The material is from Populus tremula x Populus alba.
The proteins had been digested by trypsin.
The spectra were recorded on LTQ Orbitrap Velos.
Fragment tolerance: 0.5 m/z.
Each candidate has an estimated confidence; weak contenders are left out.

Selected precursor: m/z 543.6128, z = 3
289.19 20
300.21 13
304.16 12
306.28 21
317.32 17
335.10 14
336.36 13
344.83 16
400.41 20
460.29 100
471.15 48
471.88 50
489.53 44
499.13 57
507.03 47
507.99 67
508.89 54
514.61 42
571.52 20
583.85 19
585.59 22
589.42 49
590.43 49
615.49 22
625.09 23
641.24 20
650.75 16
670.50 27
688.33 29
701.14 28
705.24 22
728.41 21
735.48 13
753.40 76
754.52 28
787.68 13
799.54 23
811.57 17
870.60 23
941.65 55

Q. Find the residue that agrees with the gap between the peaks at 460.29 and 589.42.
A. Observed difference: 129.13. Matching residue: glutamate (E). Residue mass: 129.04.

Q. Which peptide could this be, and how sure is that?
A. AAEQGSAIAAAVEGVER (99%)

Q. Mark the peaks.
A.
- y2, 304.16
- y6++, 344.83
- b4 or b9++, 400.41
- y4, 460.29
- b11++, 471.15
- y10++, 507.99
- b13++, 585.59
- y5, 589.42
- b7 or y13++, 615.49
- y6-H2O or y14-H2O++, 670.50
- y6, 688.33
- b8, 728.41
- b9, 799.54
- b10, 870.60
- b11, 941.65